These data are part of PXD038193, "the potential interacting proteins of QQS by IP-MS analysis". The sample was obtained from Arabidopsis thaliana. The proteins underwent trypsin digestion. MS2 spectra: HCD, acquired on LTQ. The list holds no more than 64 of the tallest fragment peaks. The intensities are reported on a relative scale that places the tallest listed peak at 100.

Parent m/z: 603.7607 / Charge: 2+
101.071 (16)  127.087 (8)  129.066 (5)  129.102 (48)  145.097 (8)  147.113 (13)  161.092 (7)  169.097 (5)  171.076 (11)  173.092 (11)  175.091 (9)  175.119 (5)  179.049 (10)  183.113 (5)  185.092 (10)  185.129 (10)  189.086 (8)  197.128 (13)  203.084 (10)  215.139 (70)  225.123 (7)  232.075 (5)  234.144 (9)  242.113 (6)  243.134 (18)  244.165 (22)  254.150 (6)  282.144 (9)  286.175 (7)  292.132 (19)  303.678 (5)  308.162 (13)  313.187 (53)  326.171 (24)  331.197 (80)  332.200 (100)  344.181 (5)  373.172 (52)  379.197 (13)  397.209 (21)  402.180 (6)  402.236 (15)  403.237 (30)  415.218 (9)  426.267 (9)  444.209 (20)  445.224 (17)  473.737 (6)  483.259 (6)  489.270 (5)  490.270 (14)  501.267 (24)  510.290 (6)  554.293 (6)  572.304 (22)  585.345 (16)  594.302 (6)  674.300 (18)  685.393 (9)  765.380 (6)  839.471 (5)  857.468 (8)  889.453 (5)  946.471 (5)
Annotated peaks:
m/z 129.102: y1-18
m/z 147.113: y1
m/z 175.091: a2
m/z 203.084: b2
m/z 674.300: y6
Top candidate: AMAC[Carbamidomethyl]VPEDDAK (90%)
PTMs: carbamidomethylation on C4 | Formula: C48H79N13O19S2 | Theoretical neutral mass: 1205.5057 Da | Share of listed intensity explained: 10% | Bonds covered: 3 of 10 | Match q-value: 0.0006 | Order not fixed by the main ion series: A1-M2, A3-V5, P6-A10